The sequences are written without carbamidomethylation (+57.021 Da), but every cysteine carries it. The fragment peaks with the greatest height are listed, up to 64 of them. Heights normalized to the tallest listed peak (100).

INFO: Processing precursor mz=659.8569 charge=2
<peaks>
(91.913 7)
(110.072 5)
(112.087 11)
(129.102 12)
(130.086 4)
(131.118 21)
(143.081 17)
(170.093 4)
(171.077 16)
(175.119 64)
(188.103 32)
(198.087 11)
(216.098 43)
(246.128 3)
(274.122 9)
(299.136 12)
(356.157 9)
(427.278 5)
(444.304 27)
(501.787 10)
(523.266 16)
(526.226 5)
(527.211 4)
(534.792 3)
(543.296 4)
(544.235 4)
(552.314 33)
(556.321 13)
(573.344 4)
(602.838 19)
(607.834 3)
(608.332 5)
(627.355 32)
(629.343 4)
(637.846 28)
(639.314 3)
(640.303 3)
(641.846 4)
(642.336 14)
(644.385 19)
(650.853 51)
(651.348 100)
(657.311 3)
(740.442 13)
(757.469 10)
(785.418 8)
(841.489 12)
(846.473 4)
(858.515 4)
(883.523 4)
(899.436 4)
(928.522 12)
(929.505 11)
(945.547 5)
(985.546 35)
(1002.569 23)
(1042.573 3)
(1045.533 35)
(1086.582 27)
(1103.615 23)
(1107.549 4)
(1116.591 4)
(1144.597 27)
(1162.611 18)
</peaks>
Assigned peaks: 112.087: Imm-R-NH3; 175.119: y1; 188.103: a2; 198.087: b2-H2O; 216.098: b2; 299.136: b3-H2O; 356.157: b4-H2O; 427.278: y3-NH3; 444.304: y3; 501.787: y9++; 544.235: b6-H2O; 552.314: y10++; 556.321: y4-NH3; 573.344: y4; 602.838: y11++; 627.355: y5-NH3; 644.385: y5; 650.853: parent-H2O++; 651.348: parent-NH3++; 740.442: y6-NH3; 757.469: y6; 841.489: y7-NH3; 858.515: y7; 928.522: y8-NH3; 945.547: y8; 985.546: y9-NH3; 1002.569: y9; 1086.582: y10-NH3; 1103.615: y10; 1144.597: b11
Leading candidate: NTTGSTIAEIRR
Confidence in the match: firm
Modified residues: none; Elemental formula: C53H95N19O20; Matched intensity: 70%; Bond coverage: 10 of 11; From protein: MYND-type zinc finger-containing chromatin reader ZMYND8 (ZMYND8, Q9ULU4); Position in protein: 951-962; Organism: Homo sapiens; Measured neutral mass: 1317.699 Da; Stretches of unproven order: I10-R11

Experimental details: The sample derives from Homo sapiens. Sample conditions: strain: U2OS; treatment: untreated; time: 0 h; extract: His10-SUMO-2 conjugate purification (denaturing). The sample was digested using trypsin. The fragments were produced by HCD.